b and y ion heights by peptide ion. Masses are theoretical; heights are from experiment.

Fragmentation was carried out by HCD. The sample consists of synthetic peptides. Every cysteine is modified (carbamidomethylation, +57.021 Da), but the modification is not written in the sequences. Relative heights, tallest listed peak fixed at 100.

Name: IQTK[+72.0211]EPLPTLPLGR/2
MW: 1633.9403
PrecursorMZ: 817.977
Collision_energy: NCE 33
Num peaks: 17
175.119 3 y1
232.140 2 y2
242.150 16 b2
343.198 6 b3
377.235 3 y7²⁺
442.277 22 y4
543.314 2 b4
555.361 3 y5
656.409 2 y6
672.356 3 b5
753.462 36 y7
866.546 3 y8
882.493 1 b7
963.599 100 y9
1092.641 22 y10
1292.757 11 y11
1393.805 23 y12

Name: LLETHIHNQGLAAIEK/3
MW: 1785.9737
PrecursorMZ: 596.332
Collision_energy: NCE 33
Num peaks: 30
147.113 63 y1
227.175 73 b2
276.155 63 y2
356.218 9 b3
389.239 31 y3
460.277 32 y4
479.759 6 b8²⁺
531.314 41 y5
540.793 19 y10²⁺
543.788 8 b9²⁺
572.299 43 b10²⁺
594.325 20 b5
597.336 18 y11²⁺
628.841 15 b11²⁺
644.398 14 y6
664.359 39 b12²⁺
665.865 51 y12²⁺
699.878 16 b13²⁺
701.419 60 y7
707.409 9 b6
716.389 79 y13²⁺
780.910 99 y14²⁺
829.478 17 y8
837.452 58 y15²⁺
844.468 8 b7
943.521 49 y9
1080.580 100 y10
1143.591 6 b10
1193.664 24 y11
1398.749 7 b13

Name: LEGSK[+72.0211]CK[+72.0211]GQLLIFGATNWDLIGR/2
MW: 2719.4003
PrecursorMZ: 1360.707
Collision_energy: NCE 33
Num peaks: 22
175.119 20 y1
232.140 29 y2
243.134 5 b2
300.155 5 b3
345.224 15 y3
458.309 41 y4
573.336 15 y5
587.304 6 b5
759.415 10 y6
873.458 10 y7
974.505 24 y8
1004.472 3 b8
1045.542 15 y9
1102.564 61 y10
1132.057 30 b19²⁺
1249.632 100 y11
1362.716 56 y12
1475.801 43 y13
1588.885 28 y14
1716.943 6 y15
1773.965 30 y16
1974.081 6 y17

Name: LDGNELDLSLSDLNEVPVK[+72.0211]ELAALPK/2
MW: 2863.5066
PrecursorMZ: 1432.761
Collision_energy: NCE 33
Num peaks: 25
147.113 12 y1
229.118 15 b2
244.166 60 y2
357.250 20 y3
400.183 11 b4
428.287 23 y4
499.324 19 y5
529.225 37 b5
612.408 14 y6
642.309 16 b6
741.451 17 y7
757.336 34 b7
870.420 9 b8
941.567 12 y8
957.452 10 b9
1137.688 100 y10
1236.756 20 y11
1365.799 10 y12
1479.842 14 y13
1592.926 6 y14
1628.765 4 b15
1707.953 5 y15
1794.985 15 y16
1908.069 5 y17
1995.101 8 y18

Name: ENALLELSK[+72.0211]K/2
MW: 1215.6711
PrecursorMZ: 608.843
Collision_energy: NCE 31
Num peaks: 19
147.113 53 y1
244.093 34 b2
315.130 54 b3
347.229 26 y2
395.239 1 y6²⁺
428.214 27 b4
434.261 50 y3
451.781 3 y7²⁺
487.300 1 y8²⁺
541.298 8 b5
547.345 32 y4
670.341 2 b6
676.388 100 y5
783.425 7 b7
789.472 92 y6
870.457 2 b8
902.556 46 y7
973.593 31 y8
1087.636 3 y9

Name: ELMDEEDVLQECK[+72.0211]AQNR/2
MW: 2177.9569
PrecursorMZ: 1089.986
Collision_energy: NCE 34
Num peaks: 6
175.119 100 y1
243.134 16 b2
289.162 8 y2
488.258 8 y4
688.374 10 y5
881.879 13 b14²⁺

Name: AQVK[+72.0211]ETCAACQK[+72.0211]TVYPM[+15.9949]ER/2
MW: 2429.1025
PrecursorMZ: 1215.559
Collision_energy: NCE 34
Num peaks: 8
175.119 30 y1
200.103 71 b2
299.171 20 b3
548.250 100 y4
711.313 62 y5
911.429 21 y7
1111.545 11 y8
1239.604 14 y9